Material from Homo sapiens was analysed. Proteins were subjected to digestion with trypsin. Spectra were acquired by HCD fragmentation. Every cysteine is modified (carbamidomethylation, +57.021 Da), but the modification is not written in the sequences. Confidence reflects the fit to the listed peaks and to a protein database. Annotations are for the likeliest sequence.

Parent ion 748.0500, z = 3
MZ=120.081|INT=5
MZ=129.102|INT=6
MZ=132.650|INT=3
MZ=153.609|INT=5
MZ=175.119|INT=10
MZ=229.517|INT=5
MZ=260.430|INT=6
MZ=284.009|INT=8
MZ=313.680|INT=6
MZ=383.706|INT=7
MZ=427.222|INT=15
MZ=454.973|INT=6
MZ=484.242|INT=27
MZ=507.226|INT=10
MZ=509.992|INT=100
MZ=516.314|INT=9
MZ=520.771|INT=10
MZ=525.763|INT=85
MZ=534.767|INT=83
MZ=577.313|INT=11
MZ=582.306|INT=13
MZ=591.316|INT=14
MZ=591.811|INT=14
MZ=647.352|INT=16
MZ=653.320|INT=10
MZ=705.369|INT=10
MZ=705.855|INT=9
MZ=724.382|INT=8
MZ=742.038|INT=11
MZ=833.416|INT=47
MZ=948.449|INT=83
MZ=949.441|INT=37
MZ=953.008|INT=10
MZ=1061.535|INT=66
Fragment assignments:
525.763	b9-H2O++
948.449	y8
534.767	b9++
1061.535	y9
833.416	y7
484.242	b8++
647.352	y5
427.222	b7++
591.316	b10++
582.306	b10-H2O++
742.038	precursor-H2O+++
653.320	b5
705.369	b12++
175.119	y1
516.314	y4
383.706	b6++
Proposed peptide: DLRMHLSNTLLDGEMIIDR
Probability: 99%
Calculated monoisotopic mass: 2241.1246 Da | Mass error: +1.6 ppm | Share of listed intensity explained: 66% | Protein match: mRNA-capping enzyme (RNGTT, O60942) | Precursor neutral mass: 2241.128 Da